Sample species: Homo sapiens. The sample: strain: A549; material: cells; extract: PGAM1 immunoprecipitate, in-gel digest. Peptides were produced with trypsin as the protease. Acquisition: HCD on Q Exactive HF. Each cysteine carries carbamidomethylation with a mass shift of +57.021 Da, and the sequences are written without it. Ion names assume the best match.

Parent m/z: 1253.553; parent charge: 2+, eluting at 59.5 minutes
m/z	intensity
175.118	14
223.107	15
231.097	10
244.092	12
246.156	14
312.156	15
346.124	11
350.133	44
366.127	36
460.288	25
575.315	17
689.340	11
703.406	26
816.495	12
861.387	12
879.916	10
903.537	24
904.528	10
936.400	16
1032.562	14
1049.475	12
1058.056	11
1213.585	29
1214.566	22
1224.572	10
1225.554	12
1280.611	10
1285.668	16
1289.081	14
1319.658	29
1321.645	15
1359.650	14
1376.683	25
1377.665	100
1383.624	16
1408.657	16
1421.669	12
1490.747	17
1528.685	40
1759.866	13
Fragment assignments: y1 = 175.12, y2 = 246.16, y4 = 460.29, y5 = 575.32, y6 = 703.41, y7 = 816.50, y8 = 903.54, y9 = 1032.56, y12 = 1376.68, b3 = 350.13, y12-NH3 = 1359.65
Leading candidate: YADLT(+79.97)EDQLPSCESLKDTIAR as its M+1 isotope (55%); else YADLTEDQLPS(+79.97)CESLKDTIAR as its M+1 isotope (45%)
The site of the modification is ambiguous.
Protein: Phosphoglycerate mutase 1 (PGAM1, P18669) | Residues: 142-162